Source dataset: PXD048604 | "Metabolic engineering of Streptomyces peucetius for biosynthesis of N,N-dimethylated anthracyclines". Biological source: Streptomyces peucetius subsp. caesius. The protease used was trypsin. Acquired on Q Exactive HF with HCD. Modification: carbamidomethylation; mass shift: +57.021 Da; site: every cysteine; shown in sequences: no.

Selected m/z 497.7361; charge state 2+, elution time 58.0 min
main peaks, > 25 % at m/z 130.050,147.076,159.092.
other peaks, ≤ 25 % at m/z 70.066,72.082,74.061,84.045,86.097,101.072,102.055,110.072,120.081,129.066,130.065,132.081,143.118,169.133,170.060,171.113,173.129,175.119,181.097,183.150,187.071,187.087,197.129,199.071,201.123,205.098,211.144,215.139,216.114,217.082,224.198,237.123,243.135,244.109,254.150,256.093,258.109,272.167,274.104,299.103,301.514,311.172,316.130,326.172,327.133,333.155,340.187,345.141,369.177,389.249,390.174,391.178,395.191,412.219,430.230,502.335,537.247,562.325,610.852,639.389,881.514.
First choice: AGESLFGWQ
Confidence in the match: almost certain
Modified residues: none | Molecular formula: C46H63N11O14 | Share of listed intensity explained: 64% | From protein: PTS glucose transporter subunit IIA (OGH68_05635, A0ABY6I1Y9) | Taxon: Streptomyces peucetius | Measured neutral mass: 993.458 Da | Order not shown by the fragments: A1-G2
Fragment assignments:
  147.076 y1+
  333.155 y2+
  390.174 y3+
  537.247 y4+
  129.066 b2+
  258.109 b3+
  345.141 b4+
  130.050 y1-NH3+
  316.130 y2-NH3+
  327.133 b4-H2O+
  101.072 a2+
  173.129 int(SL-CO)
  187.071 int(GE)
  199.071 int(ES-H2O)
  201.123 int(SL)
  205.098 int(FG)
  216.114 int(GW-CO)
  217.082 int(ES)
  244.109 int(GW)
  256.093 int(GES-H2O)
  274.104 int(GES)
  391.178 int(FGW)
  84.045 immonium E-H2O
  86.097 immonium L/I
  102.055 immonium E
  120.081 immonium F
  159.092 immonium W